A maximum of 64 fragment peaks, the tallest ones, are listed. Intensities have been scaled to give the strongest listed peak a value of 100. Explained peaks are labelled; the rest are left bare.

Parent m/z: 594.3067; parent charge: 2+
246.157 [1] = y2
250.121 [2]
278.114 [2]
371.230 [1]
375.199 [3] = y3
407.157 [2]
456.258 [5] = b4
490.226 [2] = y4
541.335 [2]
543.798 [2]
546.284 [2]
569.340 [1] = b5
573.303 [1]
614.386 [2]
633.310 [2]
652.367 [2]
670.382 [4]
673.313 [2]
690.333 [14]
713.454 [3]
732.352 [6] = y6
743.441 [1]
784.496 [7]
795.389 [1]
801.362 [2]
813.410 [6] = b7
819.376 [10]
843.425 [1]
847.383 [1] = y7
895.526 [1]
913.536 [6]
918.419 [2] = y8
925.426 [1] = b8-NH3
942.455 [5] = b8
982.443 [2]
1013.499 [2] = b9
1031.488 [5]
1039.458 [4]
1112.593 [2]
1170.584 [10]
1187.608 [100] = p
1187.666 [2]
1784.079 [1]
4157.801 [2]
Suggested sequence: RLADLEDEAR, probability 90%; RIADLEDEAR, probability 10%
I/L variants: identical fragment masses.
Modified residues: none
Elemental formula: C48H82N16O19
Calculated monoisotopic mass: 1186.5942 Da
Precursor error: +3.9 ppm
Intensity explained: 57%
Backbone bonds with an ion: 8 of 9
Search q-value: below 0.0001
Measured neutral mass: 1186.599 Da

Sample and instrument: Species sampled: Adineta vaga. Proteins were cut into peptides with trypsin. Recorded on timsTOF Pro.